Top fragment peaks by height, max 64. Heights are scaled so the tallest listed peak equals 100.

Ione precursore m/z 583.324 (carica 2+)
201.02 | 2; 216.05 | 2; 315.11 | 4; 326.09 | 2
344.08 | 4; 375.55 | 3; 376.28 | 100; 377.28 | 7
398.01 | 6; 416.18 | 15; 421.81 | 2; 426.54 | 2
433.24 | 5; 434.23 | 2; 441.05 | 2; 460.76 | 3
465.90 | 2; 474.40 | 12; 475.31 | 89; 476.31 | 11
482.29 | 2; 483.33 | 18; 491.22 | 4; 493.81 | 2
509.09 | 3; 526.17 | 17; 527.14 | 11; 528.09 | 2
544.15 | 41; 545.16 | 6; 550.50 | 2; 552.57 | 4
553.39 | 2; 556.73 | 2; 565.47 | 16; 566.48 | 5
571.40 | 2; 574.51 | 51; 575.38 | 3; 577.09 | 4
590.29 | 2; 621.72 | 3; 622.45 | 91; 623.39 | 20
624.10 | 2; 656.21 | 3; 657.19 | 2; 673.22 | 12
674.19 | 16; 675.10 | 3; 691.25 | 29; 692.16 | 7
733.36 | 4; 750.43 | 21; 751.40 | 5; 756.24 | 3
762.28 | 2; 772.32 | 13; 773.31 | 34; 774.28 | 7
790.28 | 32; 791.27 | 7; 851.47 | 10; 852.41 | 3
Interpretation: AENTQFVK[TMT6plex] (very high, 99%)
Modifications: a TMT 6/10/11-plex tag on K8 | Calculated mass: 1164.6342 Da | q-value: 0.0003
Fragment assignments:
* 315.11 = b3
* 376.28 = y1
* 377.28 = y1 isotope
* 416.18 = b4
* 474.40 = y6-H2O++
* 475.31 = y2
* 476.31 = y2 isotope
* 483.33 = y6++
* 526.17 = b5-H2O
* 544.15 = b5
* 545.16 = b5 isotope
* 574.51 = parent-H2O++
* 622.45 = y3
* 623.39 = y3 isotope
* 673.22 = b6-H2O
* 674.19 = b6-NH3
* 675.10 = b6-NH3 isotope
* 691.25 = b6
* 692.16 = b6 isotope
* 733.36 = y4-NH3
* 750.43 = y4
* 751.40 = y4 isotope
* 772.32 = b7-H2O
* 773.31 = b7-NH3
* 774.28 = b7-NH3 isotope
* 790.28 = b7
* 791.27 = b7 isotope
* 851.47 = y5
* 852.41 = y5 isotope

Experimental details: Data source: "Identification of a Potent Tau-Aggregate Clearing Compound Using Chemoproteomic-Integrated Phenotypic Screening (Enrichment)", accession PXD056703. The sample was sourced from Homo sapiens. Recorded for this sample: strain: SH-SY5Y; material: cell lysate; extract: streptavidin enrichment of probe-labelled proteins. Proteolysis: trypsin. Spectra were recorded on Orbitrap Fusion Lumos using CID fragmentation. Fragments were measured at unit resolution, so match them within 0.5 m/z.